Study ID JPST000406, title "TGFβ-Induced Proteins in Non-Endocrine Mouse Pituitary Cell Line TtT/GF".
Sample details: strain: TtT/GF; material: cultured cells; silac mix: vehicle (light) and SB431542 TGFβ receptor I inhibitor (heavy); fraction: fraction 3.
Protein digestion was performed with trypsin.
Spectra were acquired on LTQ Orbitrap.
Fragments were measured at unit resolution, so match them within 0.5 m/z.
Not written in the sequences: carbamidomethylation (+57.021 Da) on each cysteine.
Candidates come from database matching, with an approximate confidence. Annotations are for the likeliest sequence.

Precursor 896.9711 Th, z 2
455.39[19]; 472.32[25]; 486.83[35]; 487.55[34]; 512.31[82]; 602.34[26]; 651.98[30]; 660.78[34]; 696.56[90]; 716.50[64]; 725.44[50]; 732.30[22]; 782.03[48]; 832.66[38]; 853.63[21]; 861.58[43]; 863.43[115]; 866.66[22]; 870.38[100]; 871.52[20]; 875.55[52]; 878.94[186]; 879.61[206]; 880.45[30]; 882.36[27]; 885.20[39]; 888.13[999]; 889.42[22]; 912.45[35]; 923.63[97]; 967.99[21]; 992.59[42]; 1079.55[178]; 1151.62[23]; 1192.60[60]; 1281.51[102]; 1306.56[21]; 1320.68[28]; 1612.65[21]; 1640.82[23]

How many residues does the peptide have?
Residue count: 15.

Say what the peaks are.
- b4-H2O, 455.39
- y4, 487.55
- y5, 602.34
- y11-H2O++, 651.98
- y11++, 660.78
- b6-H2O, 696.56
- y6, 716.50
- y12++, 725.44
- y13++, 782.03
- y14++, 832.66
- y7, 863.43
- precursor-H2O++, 888.13
- b8-H2O, 912.45
- y8, 992.59
- y9, 1079.55
- y10, 1192.60
- b11, 1306.56
- y11, 1320.68
- b14, 1640.82

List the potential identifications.
ETLEQLSEFNDSLK[Label:13C(6)]K[Label:13C(6)] - very high, 99%

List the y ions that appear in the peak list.
y4, y5, y6, y7, y8, y9, y10, y11, y12, y13 and y14.

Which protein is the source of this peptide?
Protein LZIC (Lzic, Q8K3C3), residues 48 to 62.

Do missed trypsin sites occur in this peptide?
None.